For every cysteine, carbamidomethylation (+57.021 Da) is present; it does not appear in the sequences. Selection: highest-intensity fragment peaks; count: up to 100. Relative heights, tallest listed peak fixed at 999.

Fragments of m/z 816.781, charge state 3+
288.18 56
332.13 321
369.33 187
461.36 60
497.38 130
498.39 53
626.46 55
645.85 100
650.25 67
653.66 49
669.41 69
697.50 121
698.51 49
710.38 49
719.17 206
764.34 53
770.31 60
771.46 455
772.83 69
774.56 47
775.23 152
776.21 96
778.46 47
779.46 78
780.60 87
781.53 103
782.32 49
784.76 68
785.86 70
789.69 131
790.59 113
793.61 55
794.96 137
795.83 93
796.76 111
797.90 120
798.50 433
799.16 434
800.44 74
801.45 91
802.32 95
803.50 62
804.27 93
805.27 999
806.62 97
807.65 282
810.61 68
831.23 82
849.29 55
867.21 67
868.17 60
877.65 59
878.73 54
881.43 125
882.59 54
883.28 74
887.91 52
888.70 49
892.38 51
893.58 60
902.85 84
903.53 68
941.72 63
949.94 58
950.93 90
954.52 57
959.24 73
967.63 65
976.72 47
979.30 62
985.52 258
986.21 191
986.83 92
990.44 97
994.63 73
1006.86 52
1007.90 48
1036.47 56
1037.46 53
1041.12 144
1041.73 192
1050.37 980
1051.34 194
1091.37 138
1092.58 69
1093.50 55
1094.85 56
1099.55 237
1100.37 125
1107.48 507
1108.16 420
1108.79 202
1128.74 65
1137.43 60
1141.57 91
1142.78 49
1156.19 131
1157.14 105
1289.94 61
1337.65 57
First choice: HPDEPVLLEEPVVLALAEKHGR, 99%
Modified residues: none | Chemical formula: C110H178N30O33 | Monoisotopic mass: 2447.3173 Da | Share of listed intensity explained: 32% | Bond coverage: 13 of 21 | Protein: Aldo-keto reductase family 1 member A1 (Akr1a1, Q9JII6) | Residues: 222-243 | Precursor neutral mass: 2447.321 Da | Order taken from the database: P5-L7, P11-V13, A15-L16, H20-R22
Fragment ions: 332.13 b3-H2O, 369.33 y3, 497.38 y4, 498.39 y4 13C, 626.46 y5, 645.85 y12(2+), 697.50 y6, 698.51 y6 13C, 719.17 b13-H2O(2+), 771.46 y21(3+), 774.56 y14(2+), 831.23 y15(2+), 881.43 y8, 882.59 y8 13C, 985.52 y18(2+), 994.63 y9, 1050.37 y19(2+), 1107.48 y20(2+), 1141.57 b10-H2O, 1156.19 y21(2+), 1289.94 y12

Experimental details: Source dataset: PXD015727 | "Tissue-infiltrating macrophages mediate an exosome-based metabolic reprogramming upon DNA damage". The sample was taken from Mus musculus. Conditions of this sample: run type: fraction series; material: bone marrow-derived macrophage conditioned medium; medium: serum-free medium; time: 24 hours culture; extract: SDS-PAGE gel slices, in-gel trypsin digest. The digest was prepared with trypsin. The mass spectrometer used for acquisition was LTQ Orbitrap. Expect fragment mass errors of up to 0.5 m/z.